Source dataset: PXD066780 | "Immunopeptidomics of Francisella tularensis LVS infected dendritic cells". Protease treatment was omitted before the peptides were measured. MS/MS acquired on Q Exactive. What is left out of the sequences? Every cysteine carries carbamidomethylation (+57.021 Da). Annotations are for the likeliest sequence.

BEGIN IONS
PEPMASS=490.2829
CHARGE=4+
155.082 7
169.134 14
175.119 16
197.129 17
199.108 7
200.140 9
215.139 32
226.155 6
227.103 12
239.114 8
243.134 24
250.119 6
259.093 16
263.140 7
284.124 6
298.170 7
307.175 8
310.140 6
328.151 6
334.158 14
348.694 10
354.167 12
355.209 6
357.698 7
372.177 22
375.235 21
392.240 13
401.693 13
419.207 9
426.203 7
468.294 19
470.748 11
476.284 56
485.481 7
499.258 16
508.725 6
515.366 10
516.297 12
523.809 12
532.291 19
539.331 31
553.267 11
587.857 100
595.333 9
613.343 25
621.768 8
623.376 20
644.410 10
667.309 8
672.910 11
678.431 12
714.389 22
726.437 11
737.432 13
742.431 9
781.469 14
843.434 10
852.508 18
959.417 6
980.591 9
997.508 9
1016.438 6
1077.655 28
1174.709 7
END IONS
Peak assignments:
m/z 200.14: y3-17^2
m/z 215.14: a2
m/z 226.16: int PK
m/z 243.13: b2
m/z 259.09: int EE
m/z 354.17: b3-18
m/z 372.18: b3
m/z 392.24: y10^3
m/z 515.37: y4
m/z 539.33: y9^2
m/z 587.86: y10^2
m/z 623.38: y11^2
m/z 644.41: y5
m/z 672.91: y12^2
m/z 737.43: y13^2
m/z 781.47: y6
m/z 852.51: y7
m/z 1077.66: y9
m/z 1174.71: y10
Putative peptide: IEEIEVAPPKAHEVRIK
Chance of being right: 0.99
Calculated monoisotopic mass: 1957.0997 Da; Precursor error: +1.4 ppm; Share of listed intensity explained: 43%; Backbone bonds with an ion: 11 of 16; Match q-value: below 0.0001; Taxon: Mus musculus; Precursor neutral mass: 1957.102 Da